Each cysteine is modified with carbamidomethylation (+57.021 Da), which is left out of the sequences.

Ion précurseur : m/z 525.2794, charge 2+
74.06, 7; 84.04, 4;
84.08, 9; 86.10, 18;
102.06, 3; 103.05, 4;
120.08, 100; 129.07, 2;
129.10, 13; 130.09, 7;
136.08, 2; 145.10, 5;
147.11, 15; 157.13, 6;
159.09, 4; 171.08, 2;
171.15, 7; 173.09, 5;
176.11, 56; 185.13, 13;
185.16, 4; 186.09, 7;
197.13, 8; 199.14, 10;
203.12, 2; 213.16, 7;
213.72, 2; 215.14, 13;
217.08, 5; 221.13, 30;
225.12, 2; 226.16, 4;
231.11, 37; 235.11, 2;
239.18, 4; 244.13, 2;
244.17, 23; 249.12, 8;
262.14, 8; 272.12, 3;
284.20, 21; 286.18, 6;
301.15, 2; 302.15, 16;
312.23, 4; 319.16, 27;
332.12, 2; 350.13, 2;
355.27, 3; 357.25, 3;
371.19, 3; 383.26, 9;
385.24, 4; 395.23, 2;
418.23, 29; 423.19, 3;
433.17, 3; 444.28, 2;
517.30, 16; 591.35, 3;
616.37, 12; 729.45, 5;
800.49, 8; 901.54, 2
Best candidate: ELTDFSLPK
Conf.: 99%
Close rivals: nothing close
Mods: none
Formula: C48H76N10O16
Theoretical neutral mass: 1048.5441 Da
Precursor mass error: +0.2 ppm
Bonds covered: 5 of 8
Observed mass: 1048.544 Da
Peak annotations:
- immonium T, 74.06
- immonium E-H2O, 84.04
- immonium K-NH3, 84.08
- immonium L/I, 86.10
- a1, 102.06
- immonium F, 120.08
- y1-H2O, 129.10
- y1-NH3, 130.09
- y1, 147.11
- a2, 215.14
- b2-H2O, 225.12
- y2-H2O, 226.16
- y2, 244.17
- int(DFS-H2O), 332.12
- int(DFS), 350.13
- y3, 357.25
- y4, 444.28
- y5, 591.35
Apparently also in the isolation window: FTALVVVGDK [z=2] - b2 249.12, y2 262.14, y3 319.16, y4 418.23, y5 517.30, y6 616.37, y7 729.45, y8 800.49, y9 901.54

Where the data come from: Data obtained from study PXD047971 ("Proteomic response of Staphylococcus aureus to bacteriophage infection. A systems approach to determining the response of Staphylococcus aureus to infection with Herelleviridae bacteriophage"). The analysed material came from Staphylococcus aureus. Experimental condition: strain: SA191REV (sequence type 239); material: cells; medium: LB. The proteins had been digested by trypsin. Instrument for these spectra: Q Exactive HF.